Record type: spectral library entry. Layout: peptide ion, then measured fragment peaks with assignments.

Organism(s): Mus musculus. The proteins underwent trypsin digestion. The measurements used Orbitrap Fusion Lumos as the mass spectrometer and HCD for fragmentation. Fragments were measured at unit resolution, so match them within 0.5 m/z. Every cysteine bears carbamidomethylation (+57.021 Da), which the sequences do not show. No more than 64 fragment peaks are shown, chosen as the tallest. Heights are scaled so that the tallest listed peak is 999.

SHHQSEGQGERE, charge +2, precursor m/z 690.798
- 129.1 / 82
- 205.1 / 93
- 225.1 / 331 (b2+)
- 275.1 / 85
- 287.2 / 66 (y2-NH3+)
- 303.0 / 70
- 344.2 / 69 (b3-H2O+)
- 347.0 / 70
- 362.3 / 116 (b3+)
- 415.2 / 75 (y3-H2O+)
- 424.1 / 129
- 431.0 / 104
- 433.2 / 90 (y3+)
- 438.5 / 75
- 448.8 / 94
- 460.7 / 73
- 515.1 / 66
- 517.1 / 62
- 519.3 / 70
- 552.0 / 90
- 555.1 / 84
- 559.3 / 120 (b5-H2O+)
- 563.2 / 107
- 563.8 / 68
- 568.1 / 73
- 573.4 / 67
- 577.2 / 165 (b5+)
- 578.7 / 598 (y10++)
- 579.3 / 206
- 589.4 / 94
- 593.1 / 95
- 600.2 / 75 (y5-H2O+)
- 601.3 / 70
- 610.3 / 126
- 617.4 / 71 (b11++)
- 618.3 / 76 (y5+)
- 624.0 / 66
- 627.2 / 222
- 628.1 / 184
- 630.2 / 140
- 636.4 / 100
- 637.2 / 123
- 638.2 / 98
- 641.5 / 81
- 644.1 / 73
- 646.2 / 146
- 647.8 / 107
- 650.3 / 73
- 654.2 / 157
- 655.2 / 77
- 664.2 / 244
- 664.7 / 107
- 672.3 / 999
- 673.2 / 569
- 674.1 / 72
- 681.7 / 100 (precursor-H2O++)
- 682.2 / 212
- 682.8 / 209
- 891.3 / 313 (y8+)
- 892.3 / 103 (y8+ isotope)
- 1019.4 / 256 (y9+)
- 1020.4 / 93 (y9+ isotope)
- 1156.4 / 367 (y10+)
- 1157.5 / 191 (y10+ isotope)
P(correct): 99%